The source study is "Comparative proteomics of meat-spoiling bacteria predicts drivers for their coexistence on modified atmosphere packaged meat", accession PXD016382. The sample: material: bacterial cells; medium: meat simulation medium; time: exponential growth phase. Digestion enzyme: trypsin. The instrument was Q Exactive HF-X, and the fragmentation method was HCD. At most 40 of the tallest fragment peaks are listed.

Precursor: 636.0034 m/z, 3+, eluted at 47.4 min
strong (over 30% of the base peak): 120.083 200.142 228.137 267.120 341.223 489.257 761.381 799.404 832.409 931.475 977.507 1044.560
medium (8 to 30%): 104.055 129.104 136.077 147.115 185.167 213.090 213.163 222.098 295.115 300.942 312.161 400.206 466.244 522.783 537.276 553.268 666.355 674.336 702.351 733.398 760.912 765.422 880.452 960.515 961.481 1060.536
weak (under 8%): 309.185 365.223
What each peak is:
y1: 147.12
y8: 702.35
y9: 799.40
y9 2+: 400.21
b7: 733.40
b18 2+: 880.45
y1-H2O: 129.10
Imm-F: 120.08
Imm-Y: 136.08
ID: KLAEGAYINFPN[Ammonia-loss]GSVTGGK - 0.35